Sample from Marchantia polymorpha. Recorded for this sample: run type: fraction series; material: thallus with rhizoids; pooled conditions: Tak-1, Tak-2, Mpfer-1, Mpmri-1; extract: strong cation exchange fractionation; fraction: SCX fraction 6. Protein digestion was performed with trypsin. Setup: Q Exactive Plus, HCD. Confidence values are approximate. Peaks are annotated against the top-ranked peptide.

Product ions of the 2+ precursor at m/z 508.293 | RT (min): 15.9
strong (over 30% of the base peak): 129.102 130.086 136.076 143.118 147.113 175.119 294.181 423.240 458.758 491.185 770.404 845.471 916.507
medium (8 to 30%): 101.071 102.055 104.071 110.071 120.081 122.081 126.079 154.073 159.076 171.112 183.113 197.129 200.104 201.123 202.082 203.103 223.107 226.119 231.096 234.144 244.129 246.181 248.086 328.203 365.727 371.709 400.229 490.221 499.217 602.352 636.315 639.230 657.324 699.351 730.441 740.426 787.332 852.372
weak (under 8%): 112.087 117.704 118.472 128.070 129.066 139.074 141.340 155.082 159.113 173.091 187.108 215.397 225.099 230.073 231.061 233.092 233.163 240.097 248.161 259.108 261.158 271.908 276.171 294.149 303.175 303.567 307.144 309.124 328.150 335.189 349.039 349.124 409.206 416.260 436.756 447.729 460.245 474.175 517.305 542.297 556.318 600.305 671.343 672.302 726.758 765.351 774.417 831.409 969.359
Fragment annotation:
147.113  y1+
129.102  y1-H2O+
458.758  y8++
143.118  a2+
130.086  y1-NH3+
845.471  y7+
916.507  y8+
770.404  b7+
423.240  y7++
171.112  b2+
246.181  y2+
730.441  y6+
102.055  immonium E
602.352  y5+
365.727  y6++
657.324  b6+
Candidate sequences:
* VADKENIVK, probability 99%
Modifications: none
Chemical formula: C44H78N12O15
Theoretical neutral mass: 1014.5710 Da
Intensity explained: 42%
Cleavages seen: 7 of 8
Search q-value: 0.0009
Measured neutral mass: 1014.571 Da